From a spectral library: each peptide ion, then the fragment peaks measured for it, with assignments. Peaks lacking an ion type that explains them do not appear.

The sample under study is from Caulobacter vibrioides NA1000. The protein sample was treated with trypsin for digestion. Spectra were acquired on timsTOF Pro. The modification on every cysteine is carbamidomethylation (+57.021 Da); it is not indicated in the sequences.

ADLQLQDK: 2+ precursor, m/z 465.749
272.1607 44 a3
357.1778 119 int. DLQ
372.1835 260 y3-18
373.1700 250 y3-17
390.1990 171 y3
485.2722 52 y4-18
503.2816 999 y4
613.3370 104 y5-18
614.3116 432 y5-17
631.3428 772 y5
744.4218 456 y6
859.4462 165 y7
Conf.: secure, 99%

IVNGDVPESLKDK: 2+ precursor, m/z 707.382
287.0971 156 int. NGD
327.2002 61 b3
386.1671 218 int. VNGD
481.2413 28 b5-18
499.2492 332 b5
503.3147 55 y4
581.2889 40 b6-17
590.3515 55 y5
598.3219 147 b6
601.3091 315 y11^2
650.8444 99 y12^2
698.8693 150 parent-17^2
719.3864 53 y6
798.4420 48 y7-18
816.4464 999 y7
824.4184 39 b8
1006.5076 35 b10-18
1087.5760 111 y10
1183.5996 87 y11-18
1184.5785 100 y11-17
1201.6078 463 y11
Conf.: secure, 99%